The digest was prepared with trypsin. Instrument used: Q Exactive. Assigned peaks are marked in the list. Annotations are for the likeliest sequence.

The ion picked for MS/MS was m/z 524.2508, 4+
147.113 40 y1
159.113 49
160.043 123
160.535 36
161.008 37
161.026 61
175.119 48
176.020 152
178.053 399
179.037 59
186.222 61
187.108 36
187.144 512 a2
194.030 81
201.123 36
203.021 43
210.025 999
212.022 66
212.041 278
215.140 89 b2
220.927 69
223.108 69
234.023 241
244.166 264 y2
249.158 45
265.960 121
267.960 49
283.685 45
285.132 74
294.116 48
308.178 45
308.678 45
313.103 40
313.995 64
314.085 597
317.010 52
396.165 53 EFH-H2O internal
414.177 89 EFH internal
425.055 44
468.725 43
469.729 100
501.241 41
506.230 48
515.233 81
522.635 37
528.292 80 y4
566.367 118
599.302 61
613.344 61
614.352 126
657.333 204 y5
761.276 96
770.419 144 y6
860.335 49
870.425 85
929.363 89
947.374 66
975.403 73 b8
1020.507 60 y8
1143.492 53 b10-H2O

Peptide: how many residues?
The peptide is 17 residues long.

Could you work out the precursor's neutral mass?
2092.974 Da, the result of (m/z minus 1.00728) times 4.

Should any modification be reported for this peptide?
None to report.

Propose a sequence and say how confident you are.
  TLYDHTDEVSYLEFHPK (prob. 99%)

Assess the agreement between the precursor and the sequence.
0.0 ppm, based on a calculated m/z of 524.2508.